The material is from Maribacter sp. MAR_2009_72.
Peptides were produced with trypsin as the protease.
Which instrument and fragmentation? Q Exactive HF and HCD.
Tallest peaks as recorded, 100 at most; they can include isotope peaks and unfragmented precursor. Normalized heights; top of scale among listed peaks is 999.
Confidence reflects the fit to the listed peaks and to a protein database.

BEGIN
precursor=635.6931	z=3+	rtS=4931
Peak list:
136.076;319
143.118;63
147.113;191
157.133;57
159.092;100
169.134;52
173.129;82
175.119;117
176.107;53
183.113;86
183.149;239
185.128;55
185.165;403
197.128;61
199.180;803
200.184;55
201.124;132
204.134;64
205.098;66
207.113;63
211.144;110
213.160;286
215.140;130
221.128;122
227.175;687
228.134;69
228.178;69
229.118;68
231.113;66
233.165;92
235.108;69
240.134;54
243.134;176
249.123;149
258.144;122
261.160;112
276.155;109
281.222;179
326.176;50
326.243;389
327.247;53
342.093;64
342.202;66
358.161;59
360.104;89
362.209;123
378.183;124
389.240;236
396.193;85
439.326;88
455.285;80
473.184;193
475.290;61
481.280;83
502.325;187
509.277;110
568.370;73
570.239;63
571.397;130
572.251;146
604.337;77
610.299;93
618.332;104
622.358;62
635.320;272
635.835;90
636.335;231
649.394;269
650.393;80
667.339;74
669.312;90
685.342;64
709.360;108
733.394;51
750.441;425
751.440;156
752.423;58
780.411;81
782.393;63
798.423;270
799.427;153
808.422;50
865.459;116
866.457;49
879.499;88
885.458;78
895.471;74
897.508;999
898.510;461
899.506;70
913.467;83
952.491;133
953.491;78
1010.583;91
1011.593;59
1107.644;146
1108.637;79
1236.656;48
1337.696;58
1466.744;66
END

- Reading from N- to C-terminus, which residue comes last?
  Lysine, written K.

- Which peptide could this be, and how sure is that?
  IIVIEDDPIFTFLLEK
Confidence in the match: 0.99
Not ruled out: none

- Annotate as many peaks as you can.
  y1	147.113
y2	276.155
y3	389.240
y4	502.325
y5	649.394
y6	750.441
y7	897.508
y8	1010.583
y9	1107.644
y11	1337.696
y12	1466.744
b2	227.175
b3	326.243
b4	439.326
b5	568.370
b7	798.423
b8	895.471
y2-H2O	258.144
y7-H2O	879.499
b7-H2O	780.411
a2	199.180
internal PI-CO	183.149
internal IV-CO	185.165
internal PI	211.144
internal IV	213.160
internal IE-CO	215.140
internal FT-CO	221.128
internal FT-H2O	231.113
internal IF-CO	233.165
internal IE	243.134
internal FT	249.123
internal IF	261.160
internal EDD-H2O	342.093
internal VIE	342.202
internal IED	358.161
internal EDD	360.104
internal IFT	362.209
internal FTF-H2O	378.183
internal FTF	396.193
internal IVIE	455.285
internal IEDD	473.184
internal TFLL	475.290
internal IFTF	509.277
a2 isotope	200.184
b2 isotope	228.178
b3 isotope	327.247
y5 isotope	650.393
y6 isotope	751.440
b7 isotope	799.427
y7 isotope	898.510
y7 2nd isotope	899.506
y8 isotope	1011.593

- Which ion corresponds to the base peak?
  The peak at m/z 897.508 comes from y7, that is, the last 7 residues (FTFLLEK), charge 1+.